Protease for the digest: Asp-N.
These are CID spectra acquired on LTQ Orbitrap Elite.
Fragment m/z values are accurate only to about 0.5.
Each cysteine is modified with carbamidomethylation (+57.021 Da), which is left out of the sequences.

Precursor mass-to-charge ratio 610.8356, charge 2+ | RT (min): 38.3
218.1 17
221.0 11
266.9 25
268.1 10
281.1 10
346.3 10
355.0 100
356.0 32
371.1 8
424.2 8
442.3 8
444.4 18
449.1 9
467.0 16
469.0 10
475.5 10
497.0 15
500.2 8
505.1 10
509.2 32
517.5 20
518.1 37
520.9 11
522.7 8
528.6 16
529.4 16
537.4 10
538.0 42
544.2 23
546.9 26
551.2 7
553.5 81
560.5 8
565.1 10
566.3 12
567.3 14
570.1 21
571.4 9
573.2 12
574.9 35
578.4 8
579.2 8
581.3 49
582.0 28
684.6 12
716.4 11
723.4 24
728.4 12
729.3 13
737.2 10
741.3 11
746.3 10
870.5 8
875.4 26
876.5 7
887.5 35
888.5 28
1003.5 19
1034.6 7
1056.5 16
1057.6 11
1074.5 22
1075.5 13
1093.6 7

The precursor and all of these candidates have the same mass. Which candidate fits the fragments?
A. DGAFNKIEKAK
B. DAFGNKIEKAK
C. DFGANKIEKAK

Candidate B, DAFGNKIEKAK. Series b and y, matched ions: 11 for A, 15 for B and 11 for C.

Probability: 99%
Assignments: 218.1 -> y2, 346.3 -> y3, 716.4 -> y6, 887.5 -> y8, 444.4 -> y8 2+, 1034.6 -> y9, 518.1 -> y9 2+, 553.5 -> y10 2+, 505.1 -> b5, 746.3 -> b7, 875.4 -> b8, 1003.5 -> b9, 1074.5 -> b10, 538.0 -> b10 2+, 870.5 -> y8-NH3, 728.4 -> b7-H2O, 729.3 -> b7-NH3, 1056.5 -> b10-H2O, 876.5 -> b8 isotope, 1057.6 -> b10-H2O isotope, 1075.5 -> b10 isotope